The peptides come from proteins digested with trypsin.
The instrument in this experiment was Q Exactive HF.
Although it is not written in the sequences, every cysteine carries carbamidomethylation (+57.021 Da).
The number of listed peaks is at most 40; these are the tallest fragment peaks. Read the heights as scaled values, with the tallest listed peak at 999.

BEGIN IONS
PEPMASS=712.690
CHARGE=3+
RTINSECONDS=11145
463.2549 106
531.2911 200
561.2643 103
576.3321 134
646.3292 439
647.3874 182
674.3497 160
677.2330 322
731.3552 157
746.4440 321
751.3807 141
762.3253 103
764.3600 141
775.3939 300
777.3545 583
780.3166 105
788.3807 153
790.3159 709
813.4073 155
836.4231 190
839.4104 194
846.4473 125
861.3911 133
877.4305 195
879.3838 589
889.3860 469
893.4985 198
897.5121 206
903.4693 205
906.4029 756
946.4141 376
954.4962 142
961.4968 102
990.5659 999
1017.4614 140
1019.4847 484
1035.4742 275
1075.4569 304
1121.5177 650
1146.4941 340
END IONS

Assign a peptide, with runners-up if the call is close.
1. THYCDLVGEAPFVALTSQK | 0.99

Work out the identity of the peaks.
y4 463.2549
y5 576.3321
y7 746.4440
y8 893.4985
y9 990.5659
b5 677.2330
b6 790.3159
b7 889.3860
b8 946.4141
b9 1075.4569
b10 1146.4941
a6 762.3253
a7 861.3911

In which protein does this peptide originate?
Saccharopine dehydrogenase domain-containing protein (BN1205_030610, B9PZR5, Toxoplasma gondii), residues 123 to 141.